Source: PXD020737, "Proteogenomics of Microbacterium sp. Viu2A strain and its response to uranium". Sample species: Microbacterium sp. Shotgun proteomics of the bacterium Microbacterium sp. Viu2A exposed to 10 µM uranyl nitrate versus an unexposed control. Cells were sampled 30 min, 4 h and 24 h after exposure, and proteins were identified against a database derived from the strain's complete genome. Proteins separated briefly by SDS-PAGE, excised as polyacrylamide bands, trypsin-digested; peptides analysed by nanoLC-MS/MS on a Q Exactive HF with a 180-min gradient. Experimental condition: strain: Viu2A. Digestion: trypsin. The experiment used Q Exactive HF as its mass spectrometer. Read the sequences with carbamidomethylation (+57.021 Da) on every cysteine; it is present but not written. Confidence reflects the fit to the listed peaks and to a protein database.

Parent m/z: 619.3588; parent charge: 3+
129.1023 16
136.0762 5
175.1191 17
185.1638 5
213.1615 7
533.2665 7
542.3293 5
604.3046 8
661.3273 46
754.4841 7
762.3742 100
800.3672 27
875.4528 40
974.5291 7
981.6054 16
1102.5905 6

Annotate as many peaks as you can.
y1 (175.12), y4 (533.27), y5 (604.30), y6 (661.33), y7 (762.37), y8 (875.45), y9 (974.53), y10 (1102.59), b5 (542.33), b7 (754.48), b9 (981.61), int. LV-CO (185.16), int. LV (213.16)

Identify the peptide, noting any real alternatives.
IKKGDLVQVITGATQER - almost certain, 98%

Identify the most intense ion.
m/z 762.3742: y7, the last 7 residues (TGATQER), charge 1+.

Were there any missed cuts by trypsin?
2, namely after K2 and K3.